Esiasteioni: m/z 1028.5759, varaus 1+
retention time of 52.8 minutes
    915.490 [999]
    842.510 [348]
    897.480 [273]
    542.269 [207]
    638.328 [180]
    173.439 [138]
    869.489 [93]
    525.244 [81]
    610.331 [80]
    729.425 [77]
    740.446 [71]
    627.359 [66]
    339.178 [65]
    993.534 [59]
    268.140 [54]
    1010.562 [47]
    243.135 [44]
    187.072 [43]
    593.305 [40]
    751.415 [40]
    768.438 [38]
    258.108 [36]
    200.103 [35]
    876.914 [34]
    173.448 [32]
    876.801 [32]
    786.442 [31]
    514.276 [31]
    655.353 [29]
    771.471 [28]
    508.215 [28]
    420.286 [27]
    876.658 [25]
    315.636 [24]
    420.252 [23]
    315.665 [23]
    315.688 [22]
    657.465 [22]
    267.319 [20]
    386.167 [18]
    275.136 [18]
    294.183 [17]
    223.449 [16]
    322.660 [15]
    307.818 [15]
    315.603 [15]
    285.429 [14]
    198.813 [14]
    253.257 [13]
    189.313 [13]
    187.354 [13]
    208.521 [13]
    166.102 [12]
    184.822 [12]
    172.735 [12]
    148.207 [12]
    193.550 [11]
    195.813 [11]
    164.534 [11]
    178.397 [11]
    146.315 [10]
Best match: GEAQRLIEI
Estimated confidence: 0.99
Alternatives: none
Modified residues: none
Chemical formula: C44H77N13O15
From protein: Ribosome-binding protein 1 (RRBP1, Q9P2E9)
Position in protein: 665-673
Neutral mass: 1027.569 Da
Order taken from the database: G1-E2
Interpreted peaks:
771.471 y6
842.510 y7
187.072 b2
258.108 b3
386.167 b4
542.269 b5
655.353 b6
768.438 b7
897.480 b8
243.135 y2-H2O
525.244 b5-NH3
638.328 b6-NH3
751.415 b7-NH3
514.276 a5
627.359 a6
740.446 a7
869.489 a8
1010.562 parent-H2O

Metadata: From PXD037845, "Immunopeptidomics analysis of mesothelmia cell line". The sample under study is from Homo sapiens. Protease treatment was omitted before the peptides were measured. For these measurements the instrument was Orbitrap Fusion.